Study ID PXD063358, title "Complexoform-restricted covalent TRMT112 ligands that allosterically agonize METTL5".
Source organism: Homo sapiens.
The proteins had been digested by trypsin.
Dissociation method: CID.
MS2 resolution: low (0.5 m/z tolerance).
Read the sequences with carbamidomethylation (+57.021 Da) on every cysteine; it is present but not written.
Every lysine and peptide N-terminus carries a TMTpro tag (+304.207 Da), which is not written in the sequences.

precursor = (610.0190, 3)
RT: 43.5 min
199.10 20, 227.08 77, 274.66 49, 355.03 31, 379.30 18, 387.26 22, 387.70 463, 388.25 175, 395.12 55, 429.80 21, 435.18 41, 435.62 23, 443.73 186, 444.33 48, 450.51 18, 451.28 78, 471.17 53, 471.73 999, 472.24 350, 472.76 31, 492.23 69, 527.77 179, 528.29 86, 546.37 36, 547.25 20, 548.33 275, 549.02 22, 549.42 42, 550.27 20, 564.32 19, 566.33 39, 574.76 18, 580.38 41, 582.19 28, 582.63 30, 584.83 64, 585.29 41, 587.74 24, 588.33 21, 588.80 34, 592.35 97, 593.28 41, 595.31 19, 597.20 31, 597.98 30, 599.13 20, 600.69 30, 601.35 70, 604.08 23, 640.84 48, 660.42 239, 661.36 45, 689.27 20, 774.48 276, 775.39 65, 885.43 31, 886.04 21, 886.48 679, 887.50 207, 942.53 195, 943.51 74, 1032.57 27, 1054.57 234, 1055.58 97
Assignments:
- y2++, 274.66
- y4++, 387.70
- b6++, 443.73
- y1, 451.28
- y6++, 471.73
- b7++, 492.23
- b3-H2O or b8++, 528.29
- b3, 546.37
- y2, 548.33
- y8++, 584.83
- b10++, 640.84
- b4, 660.42
- b4 isotope, 661.36
- y4, 774.48
- y4 isotope, 775.39
- b6, 886.48
- b6 isotope, 887.50
- y6, 942.53
- y6 isotope, 943.51
- b8, 1054.57
- b8 isotope, 1055.58
Match: GLANPEPAPEPK (99%)
Monoisotopic mass: 1827.0387 Da
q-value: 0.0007
Organism: Homo sapiens
Stretches of unproven order: G1-A3, P5-E6, P9-E10